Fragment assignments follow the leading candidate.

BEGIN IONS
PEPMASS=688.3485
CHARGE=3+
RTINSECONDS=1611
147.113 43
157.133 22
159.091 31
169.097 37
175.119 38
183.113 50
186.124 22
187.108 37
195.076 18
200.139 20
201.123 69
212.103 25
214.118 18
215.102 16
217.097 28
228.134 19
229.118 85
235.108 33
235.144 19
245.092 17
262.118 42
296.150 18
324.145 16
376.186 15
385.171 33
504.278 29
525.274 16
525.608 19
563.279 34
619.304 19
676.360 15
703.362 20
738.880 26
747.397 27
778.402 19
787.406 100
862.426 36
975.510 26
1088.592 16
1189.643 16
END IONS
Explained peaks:
147.113 → y1 +K
504.278 → y5
619.304 → y6 +D
747.397 → y7 +K
862.426 → y8 +D
975.510 → y9 +L
1088.592 → y10 +L
1189.643 → y11 +T
703.362 → y13++ +TD
738.880 → y14++ +A
787.406 → y15++ +P
229.118 → b2 +LD
376.186 → b3 +F
778.402 → y15-H2O++
201.123 → a2
169.097 → internal-PA
187.108 → internal-SV
212.103 → internal-NP
262.118 → internal-FN
385.171 → internal-PATD
Top candidate: LDFNPATDTLLDKDGNSVK, probability 0.99
Chemical formula: C89H143N23O33 | Theoretical neutral mass: 2062.0219 Da | Precursor mass error: +0.9 ppm | Cleavages seen: 13 of 18 | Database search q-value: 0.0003 | Measured neutral mass: 2062.024 Da

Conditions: The sample was digested using trypsin. The mass spectrometer used was Q Exactive, with HCD as the fragmentation method.